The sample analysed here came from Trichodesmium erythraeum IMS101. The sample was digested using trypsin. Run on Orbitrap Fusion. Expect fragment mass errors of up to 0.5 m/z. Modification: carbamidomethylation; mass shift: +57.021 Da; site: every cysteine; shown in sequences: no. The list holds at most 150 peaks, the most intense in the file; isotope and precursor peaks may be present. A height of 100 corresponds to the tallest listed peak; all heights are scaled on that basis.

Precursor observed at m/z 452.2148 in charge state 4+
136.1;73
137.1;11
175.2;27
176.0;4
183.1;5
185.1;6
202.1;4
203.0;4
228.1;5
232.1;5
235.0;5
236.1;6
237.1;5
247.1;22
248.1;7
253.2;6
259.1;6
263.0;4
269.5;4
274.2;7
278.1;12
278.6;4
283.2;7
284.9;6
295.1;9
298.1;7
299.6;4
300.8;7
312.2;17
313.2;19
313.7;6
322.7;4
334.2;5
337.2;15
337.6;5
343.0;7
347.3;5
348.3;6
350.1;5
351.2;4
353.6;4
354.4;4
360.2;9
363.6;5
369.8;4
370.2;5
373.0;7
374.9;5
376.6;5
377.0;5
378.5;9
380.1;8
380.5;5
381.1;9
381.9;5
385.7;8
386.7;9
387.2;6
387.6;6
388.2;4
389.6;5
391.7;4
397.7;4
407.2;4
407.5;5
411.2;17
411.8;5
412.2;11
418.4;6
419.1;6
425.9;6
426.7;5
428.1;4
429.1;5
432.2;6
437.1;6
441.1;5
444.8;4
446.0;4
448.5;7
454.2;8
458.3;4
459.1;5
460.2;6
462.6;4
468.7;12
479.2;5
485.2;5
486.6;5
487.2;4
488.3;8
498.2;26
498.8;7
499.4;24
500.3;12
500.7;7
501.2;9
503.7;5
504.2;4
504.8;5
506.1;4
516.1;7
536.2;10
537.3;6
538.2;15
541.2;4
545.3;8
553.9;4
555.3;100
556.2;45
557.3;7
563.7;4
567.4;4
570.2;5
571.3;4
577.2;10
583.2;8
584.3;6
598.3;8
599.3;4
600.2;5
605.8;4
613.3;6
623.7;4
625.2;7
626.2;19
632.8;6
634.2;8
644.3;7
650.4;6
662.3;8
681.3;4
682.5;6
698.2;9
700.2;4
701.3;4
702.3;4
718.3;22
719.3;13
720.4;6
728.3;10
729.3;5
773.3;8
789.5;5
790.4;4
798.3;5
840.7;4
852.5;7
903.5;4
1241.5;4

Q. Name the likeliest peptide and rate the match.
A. QYVDHM[Oxidation]LNAYGSVHR
Confidence: almost certain, 99%
Close rivals: none in contention

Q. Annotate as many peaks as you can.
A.
175.2 y1 +R
312.2 y2 +H
411.2 y3 +V
498.2 y4 +S
555.3 y5 +G
278.1 y5 2+
718.3 y6 +Y
789.5 y7 +A
506.1 b4
698.2 b12 2+
295.1 y2-NH3
538.2 y5-NH3
536.2 b9-NH3 2+ or b9-H2O 2+
626.2 b10 2+ or b5-NH3
136.1 immonium Y
556.2 y5 isotope
719.3 y6 isotope

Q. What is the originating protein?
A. Aminotransferase, class V (Tery_0201, Q119Y4), residues 52 to 66.

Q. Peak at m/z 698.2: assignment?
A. m/z 698.2 is due to b12 2+, that is, the first 12 residues (QYVDHMLNAYGS), charge 2+.

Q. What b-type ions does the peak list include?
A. b4 and b12.

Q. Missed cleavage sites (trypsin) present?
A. Missed sites: 0.